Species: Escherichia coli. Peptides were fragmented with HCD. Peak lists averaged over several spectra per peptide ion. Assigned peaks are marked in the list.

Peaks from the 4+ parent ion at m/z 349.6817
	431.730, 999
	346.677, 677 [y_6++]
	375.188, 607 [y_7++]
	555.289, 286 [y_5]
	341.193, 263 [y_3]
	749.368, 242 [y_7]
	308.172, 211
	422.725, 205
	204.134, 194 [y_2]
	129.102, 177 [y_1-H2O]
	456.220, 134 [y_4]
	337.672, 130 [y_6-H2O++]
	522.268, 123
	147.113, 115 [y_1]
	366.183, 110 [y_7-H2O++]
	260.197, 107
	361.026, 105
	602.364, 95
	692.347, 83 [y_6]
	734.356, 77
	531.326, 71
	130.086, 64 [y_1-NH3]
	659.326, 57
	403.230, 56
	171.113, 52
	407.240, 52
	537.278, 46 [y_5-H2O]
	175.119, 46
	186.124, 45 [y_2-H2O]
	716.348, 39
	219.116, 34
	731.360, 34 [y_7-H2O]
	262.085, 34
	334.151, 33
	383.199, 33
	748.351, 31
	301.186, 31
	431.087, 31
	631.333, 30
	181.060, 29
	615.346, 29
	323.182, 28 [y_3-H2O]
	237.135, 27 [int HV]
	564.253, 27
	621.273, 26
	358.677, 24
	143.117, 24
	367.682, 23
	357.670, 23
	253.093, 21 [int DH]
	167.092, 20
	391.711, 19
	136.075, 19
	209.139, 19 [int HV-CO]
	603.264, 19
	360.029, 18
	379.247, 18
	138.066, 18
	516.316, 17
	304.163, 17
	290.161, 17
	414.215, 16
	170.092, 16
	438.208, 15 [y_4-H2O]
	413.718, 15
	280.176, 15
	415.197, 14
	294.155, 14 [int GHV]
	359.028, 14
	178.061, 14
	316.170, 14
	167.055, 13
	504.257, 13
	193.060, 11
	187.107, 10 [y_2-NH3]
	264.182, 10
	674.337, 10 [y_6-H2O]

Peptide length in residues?
Residues: 13.

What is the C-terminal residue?
K = lysine.

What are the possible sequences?
M(+15.99)IITTAGHVDHGK - secure

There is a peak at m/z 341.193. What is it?
You are looking at y_3 at m/z 341.193, which corresponds to the last 3 residues (HGK), charge 1+.

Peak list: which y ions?
y1, y2, y3, y4, y5, y6 and y7.